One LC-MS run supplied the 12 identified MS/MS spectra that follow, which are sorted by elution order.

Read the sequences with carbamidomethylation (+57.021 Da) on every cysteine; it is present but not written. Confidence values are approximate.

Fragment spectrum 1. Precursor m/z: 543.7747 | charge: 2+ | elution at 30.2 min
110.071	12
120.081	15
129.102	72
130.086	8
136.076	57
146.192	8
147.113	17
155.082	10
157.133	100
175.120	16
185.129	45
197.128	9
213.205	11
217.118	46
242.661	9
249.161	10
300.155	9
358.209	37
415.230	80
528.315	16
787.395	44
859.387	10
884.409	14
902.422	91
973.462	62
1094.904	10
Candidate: LADGSDIGPNK
Match probability: 99%
Next best: nothing close
Modifications: none; Elemental formula: C45H75N13O18; Precursor mass error: -0.4 ppm; Measured neutral mass: 1085.535 Da
Peak assignments: 147.113 -> y_1, 358.209 -> y_3, 415.230 -> y_4, 528.315 -> y_5, 787.395 -> y_8, 902.422 -> y_9, 973.462 -> y_10, 185.129 -> b_2, 300.155 -> b_3, 129.102 -> y_1-H2O, 130.086 -> y_1-NH3, 884.409 -> y_9-H2O, 157.133 -> a_2, 155.082 -> int GP

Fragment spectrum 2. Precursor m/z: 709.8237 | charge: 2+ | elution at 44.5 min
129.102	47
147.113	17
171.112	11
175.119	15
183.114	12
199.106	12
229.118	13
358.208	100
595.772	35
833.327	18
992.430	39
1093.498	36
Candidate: IDPTNEEFDPNK
Match probability: 90%
Next best: nothing close
Modifications: none; Elemental formula: C61H91N15O24; Precursor mass error: -2.3 ppm; From protein: GrpE protein homolog (LOC101265457, A0A3Q7HFK7); Measured neutral mass: 1417.633 Da
Peak assignments: 147.113 -> y_1, 358.208 -> y_3, 992.430 -> y_8, 1093.498 -> y_9, 595.772 -> y_10^2, 229.118 -> b_2, 129.102 -> y_1-H2O, 171.112 -> int PT-CO, 199.106 -> int PT

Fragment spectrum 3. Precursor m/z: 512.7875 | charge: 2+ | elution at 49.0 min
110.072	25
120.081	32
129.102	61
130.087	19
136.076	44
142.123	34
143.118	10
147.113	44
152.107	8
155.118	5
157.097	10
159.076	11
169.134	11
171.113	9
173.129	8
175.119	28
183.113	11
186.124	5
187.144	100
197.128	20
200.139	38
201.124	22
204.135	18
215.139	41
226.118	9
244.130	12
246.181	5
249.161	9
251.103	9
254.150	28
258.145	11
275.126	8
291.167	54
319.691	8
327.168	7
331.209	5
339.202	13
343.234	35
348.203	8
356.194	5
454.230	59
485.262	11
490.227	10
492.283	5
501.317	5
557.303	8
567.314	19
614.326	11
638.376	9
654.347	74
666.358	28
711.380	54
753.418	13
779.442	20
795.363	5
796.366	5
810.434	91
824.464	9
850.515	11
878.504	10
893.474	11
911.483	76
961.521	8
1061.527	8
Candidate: ITGVSLYSGK
Match probability: 99%
Next best: nothing close
Modifications: none; Elemental formula: C46H77N11O15; Precursor mass error: +0.4 ppm; From protein: Subtilisin-like protease (LOC101251304, A0A3Q7H8H1); Measured neutral mass: 1023.560 Da
Peak assignments: 147.113 -> y_1, 204.135 -> y_2, 291.167 -> y_3, 454.230 -> y_4, 567.314 -> y_5, 654.347 -> y_6, 753.418 -> y_7, 810.434 -> y_8, 911.483 -> y_9, 215.139 -> b_2, 129.102 -> y_1-H2O, 130.087 -> y_1-NH3, 186.124 -> y_2-H2O, 893.474 -> y_9-H2O, 197.128 -> b_2-H2O, 254.150 -> b_3-H2O, 187.144 -> a_2, 157.097 -> int GV, 159.076 -> int TG, 173.129 -> int SL-CO, 183.113 -> int SL-H2O, 201.124 -> int SL, 226.118 -> int GVS-H2O, 244.130 -> int GVS, 251.103 -> int YS, 258.145 -> int TGV, 136.076 -> imm(Y)
Likely also present: NLPIHHIPGPEGVR [z=3] - 175.119 -> y_1, 331.209 -> y_3, 557.303 -> y_5, 614.326 -> y_6, 711.380 -> y_7, 824.464 -> y_8, 961.521 -> y_9

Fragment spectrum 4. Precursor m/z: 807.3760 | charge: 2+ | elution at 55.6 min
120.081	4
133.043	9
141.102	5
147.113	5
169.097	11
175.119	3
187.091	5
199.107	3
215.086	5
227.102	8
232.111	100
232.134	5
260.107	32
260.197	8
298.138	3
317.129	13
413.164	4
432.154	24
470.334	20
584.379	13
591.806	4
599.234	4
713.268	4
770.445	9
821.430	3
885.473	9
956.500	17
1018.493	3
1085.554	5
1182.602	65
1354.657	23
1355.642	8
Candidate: CVGDPEADADNPILK
Match probability: 99%
Next best: nothing close
Modifications: only the fixed ones; Elemental formula: C67H108N18O26S; Precursor mass error: -1.8 ppm; From protein: EGF-like calcium-binding domain-containing protein (LOC101261176, A0A3Q7IJ81); Measured neutral mass: 1612.737 Da
Peak assignments: 147.113 -> y_1, 260.197 -> y_2, 470.334 -> y_4, 584.379 -> y_5, 770.445 -> y_7, 885.473 -> y_8, 956.500 -> y_9, 1085.554 -> y_10, 1182.602 -> y_11, 591.806 -> y_11^2, 1354.657 -> y_13, 260.107 -> b_2, 317.129 -> b_3, 432.154 -> b_4, 133.043 -> a_1, 232.111 -> a_2, 199.107 -> int PE-CO, 227.102 -> int PE, 298.138 -> int PEA, 599.234 -> int PEADAD

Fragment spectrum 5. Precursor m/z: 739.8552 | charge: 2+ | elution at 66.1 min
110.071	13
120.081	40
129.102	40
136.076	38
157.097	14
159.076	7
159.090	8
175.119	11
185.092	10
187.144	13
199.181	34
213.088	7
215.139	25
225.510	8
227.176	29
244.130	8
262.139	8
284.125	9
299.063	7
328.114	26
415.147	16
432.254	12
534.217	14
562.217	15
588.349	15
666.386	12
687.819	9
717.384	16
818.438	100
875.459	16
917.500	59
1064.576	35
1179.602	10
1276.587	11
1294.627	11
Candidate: SPDDFVTEGVSGIR
Match probability: 90%
Next best: nothing close
Modifications: none; Elemental formula: C63H99N17O24; Precursor mass error: -6.1 ppm; From protein: Uncharacterized protein (A0A3Q7GNI9); Measured neutral mass: 1477.696 Da
Peak assignments: 175.119 -> y_1, 432.254 -> y_4, 588.349 -> y_6, 717.384 -> y_7, 818.438 -> y_8, 917.500 -> y_9, 1064.576 -> y_10, 1179.602 -> y_11, 1294.627 -> y_12, 185.092 -> b_2, 415.147 -> b_4, 562.217 -> b_5, 157.097 -> a_2, 534.217 -> a_5, 213.088 -> int PD, 244.130 -> int GVS, 328.114 -> int PDD, 120.081 -> imm(F)

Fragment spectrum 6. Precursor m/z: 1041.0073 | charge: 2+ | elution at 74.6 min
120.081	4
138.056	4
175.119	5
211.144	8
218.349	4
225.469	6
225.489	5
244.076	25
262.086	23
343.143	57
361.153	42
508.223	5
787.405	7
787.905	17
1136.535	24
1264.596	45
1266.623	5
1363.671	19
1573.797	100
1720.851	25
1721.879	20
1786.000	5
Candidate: CTVFPLVQNQQYEEVAR
Match probability: 90%
Next best: nothing close
Modifications: only the fixed ones; Elemental formula: C91H141N25O29S; Precursor mass error: -2.3 ppm; From protein: glycine--tRNA ligase (A0A3Q7FU99); Measured neutral mass: 2080.000 Da
Peak assignments: 175.119 -> y_1, 1136.535 -> y_9, 1264.596 -> y_10, 1363.671 -> y_11, 1573.797 -> y_13, 787.405 -> y_13^2, 1720.851 -> y_14, 262.086 -> b_2, 361.153 -> b_3, 508.223 -> b_4, 244.076 -> b_2-H2O, 343.143 -> b_3-H2O, 211.144 -> int PL, 120.081 -> imm(F)

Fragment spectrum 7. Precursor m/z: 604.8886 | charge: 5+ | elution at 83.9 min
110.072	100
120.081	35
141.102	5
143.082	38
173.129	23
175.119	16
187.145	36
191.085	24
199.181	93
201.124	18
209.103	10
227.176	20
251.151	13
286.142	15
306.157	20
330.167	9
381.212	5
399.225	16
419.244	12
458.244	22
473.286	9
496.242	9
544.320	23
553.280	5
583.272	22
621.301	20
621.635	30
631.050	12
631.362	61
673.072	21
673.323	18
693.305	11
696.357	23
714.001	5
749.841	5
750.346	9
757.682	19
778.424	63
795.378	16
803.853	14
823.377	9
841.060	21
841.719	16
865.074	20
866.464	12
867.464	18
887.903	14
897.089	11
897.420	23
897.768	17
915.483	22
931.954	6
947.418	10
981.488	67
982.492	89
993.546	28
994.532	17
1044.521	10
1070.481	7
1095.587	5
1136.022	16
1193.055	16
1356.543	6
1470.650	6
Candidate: ISMPAHLMYDGRDDNLFEHFSAVAQR
Match probability: 99%
Next best: nothing close
Modifications: none; Elemental formula: C132H198N38O40S2; Precursor mass error: -0.1 ppm; Measured neutral mass: 3019.407 Da
Peak assignments: 175.119 -> y_1, 473.286 -> y_4, 544.320 -> y_5, 631.362 -> y_6, 778.424 -> y_7, 915.483 -> y_8, 458.244 -> y_8^2, 621.301 -> y_16^3, 1070.481 -> y_18^2, 714.001 -> y_18^3, 1136.022 -> y_19^2, 757.682 -> y_19^3, 795.378 -> y_20^3, 841.060 -> y_21^3, 897.089 -> y_23^3, 201.124 -> b_2, 1044.521 -> b_9, 1470.650 -> b_13-NH3, 173.129 -> a_2, 306.157 -> int PAH, 419.244 -> int PAHL, 110.072 -> imm(H), 120.081 -> imm(F), 621.635 -> y_16^3 13C, 897.420 -> y_23^3 13C

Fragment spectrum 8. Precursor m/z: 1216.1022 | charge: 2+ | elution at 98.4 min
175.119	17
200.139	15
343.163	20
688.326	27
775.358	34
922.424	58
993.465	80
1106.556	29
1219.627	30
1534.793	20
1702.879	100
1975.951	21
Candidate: VENIGESPASEVLLAFSPTEADR
Match probability: 99%
Next best: nothing close
Modifications: none; Elemental formula: C105H167N27O39; Precursor mass error: -0.7 ppm; From protein: Dolichyl-diphosphooligosaccharide--protein glycosyltransferase subunit 1 (LOC101250991, A0A3Q7HHX7); Measured neutral mass: 2430.190 Da
Peak assignments: 175.119 -> y_1, 688.326 -> y_6, 775.358 -> y_7, 922.424 -> y_8, 993.465 -> y_9, 1106.556 -> y_10, 1219.627 -> y_11, 1534.793 -> y_14, 1702.879 -> y_16, 1975.951 -> y_19, 343.163 -> b_3

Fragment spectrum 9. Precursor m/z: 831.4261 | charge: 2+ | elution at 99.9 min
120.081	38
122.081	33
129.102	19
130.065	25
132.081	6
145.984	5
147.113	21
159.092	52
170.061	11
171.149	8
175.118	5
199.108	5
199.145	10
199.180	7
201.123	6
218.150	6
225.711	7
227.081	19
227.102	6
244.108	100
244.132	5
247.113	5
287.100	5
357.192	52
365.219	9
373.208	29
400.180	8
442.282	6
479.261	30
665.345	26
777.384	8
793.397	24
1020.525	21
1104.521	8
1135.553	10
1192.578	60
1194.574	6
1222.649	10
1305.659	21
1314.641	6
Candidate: WGLLGDNIQWNFAK
Match probability: 99%
Next best: nothing close
Modifications: none; Elemental formula: C79H112N20O20; Precursor mass error: +0.9 ppm; Measured neutral mass: 1660.838 Da
Peak assignments: 147.113 -> y_1, 218.150 -> y_2, 365.219 -> y_3, 479.261 -> y_4, 665.345 -> y_5, 793.397 -> y_6, 1020.525 -> y_8, 1135.553 -> y_9, 1192.578 -> y_10, 1305.659 -> y_11, 244.108 -> b_2, 357.192 -> b_3, 129.102 -> y_1-H2O, 201.123 -> y_2-NH3, 287.100 -> int GDN, 400.180 -> int LGDN, 120.081 -> imm(F), 159.092 -> imm(W)

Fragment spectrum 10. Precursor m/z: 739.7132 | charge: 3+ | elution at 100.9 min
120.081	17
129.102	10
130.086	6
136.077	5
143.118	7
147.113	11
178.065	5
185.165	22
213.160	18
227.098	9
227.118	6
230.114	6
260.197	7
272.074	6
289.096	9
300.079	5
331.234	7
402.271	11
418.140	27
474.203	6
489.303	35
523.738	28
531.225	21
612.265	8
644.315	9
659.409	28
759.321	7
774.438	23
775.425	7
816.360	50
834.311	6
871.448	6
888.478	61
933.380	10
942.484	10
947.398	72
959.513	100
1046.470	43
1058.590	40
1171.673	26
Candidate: CQELIDGMVLVANDGISAAIK
Match probability: 99%
Next best: nothing close
Modifications: only the fixed ones; Elemental formula: C94H161N25O32S2; Precursor mass error: -0.1 ppm; From protein: Threonine dehydratase 2 biosynthetic, chloroplastic (TD2, P25306); Measured neutral mass: 2216.118 Da
Peak assignments: 147.113 -> y_1, 260.197 -> y_2, 331.234 -> y_3, 402.271 -> y_4, 489.303 -> y_5, 659.409 -> y_7, 774.438 -> y_8, 888.478 -> y_9, 959.513 -> y_10, 1058.590 -> y_11, 1171.673 -> y_12, 289.096 -> b_2, 418.140 -> b_3, 531.225 -> b_4, 644.315 -> b_5, 816.360 -> b_7, 947.398 -> b_8, 1046.470 -> b_9, 129.102 -> y_1-H2O, 130.086 -> y_1-NH3, 871.448 -> y_9-NH3, 942.484 -> y_10-NH3, 272.074 -> b_2-NH3, 185.165 -> int VL-CO, 213.160 -> int VL, 230.114 -> int SAA

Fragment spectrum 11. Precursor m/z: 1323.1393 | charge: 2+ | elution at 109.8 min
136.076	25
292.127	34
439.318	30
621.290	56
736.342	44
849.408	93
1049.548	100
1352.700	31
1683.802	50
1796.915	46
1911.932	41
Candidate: TDYQLIDISEDGFVSLLTESGNTK
Match probability: 90%
Next best: nothing close
Modifications: none; Elemental formula: C115H181N27O44; Precursor mass error: -4.4 ppm; From protein: Eukaryotic translation initiation factor 5A-2 (Q9AXQ5); Measured neutral mass: 2644.264 Da
Peak assignments: 736.342 -> y_7, 1049.548 -> y_10, 1352.700 -> y_13, 1796.915 -> y_17, 1911.932 -> y_18, 621.290 -> b_5, 849.408 -> b_7, 1683.802 -> b_15, 136.076 -> imm(Y)

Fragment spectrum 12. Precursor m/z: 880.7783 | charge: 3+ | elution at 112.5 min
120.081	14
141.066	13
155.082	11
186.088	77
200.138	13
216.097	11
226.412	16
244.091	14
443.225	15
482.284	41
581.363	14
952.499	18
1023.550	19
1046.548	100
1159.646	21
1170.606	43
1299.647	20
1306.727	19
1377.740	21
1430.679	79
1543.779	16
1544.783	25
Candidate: ANLDQLTNNIIMEFANQEVGHLR
Match probability: 90%
Next best: nothing close
Modifications: none; Elemental formula: C113H182N34O37S; Precursor mass error: +0.2 ppm; Measured neutral mass: 2639.313 Da
Peak assignments: 482.284 -> y_4, 581.363 -> y_5, 952.499 -> y_8, 1023.550 -> y_9, 1170.606 -> y_10, 1299.647 -> y_11, 1430.679 -> y_12, 1543.779 -> y_13, 186.088 -> b_2, 216.097 -> int TN, 244.091 -> int DQ, 443.225 -> int LTNN, 120.081 -> imm(F), 1544.783 -> y_13 13C

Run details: The sample is from Solanum lycopersicum. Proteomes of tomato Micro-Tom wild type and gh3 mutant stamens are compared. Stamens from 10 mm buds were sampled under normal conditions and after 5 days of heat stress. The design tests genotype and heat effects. Sample conditions: strain: Micro-Tom; material: stamens from 10 mm floral buds. Protease for the digest: trypsin. The instrument in this experiment was Q Exactive.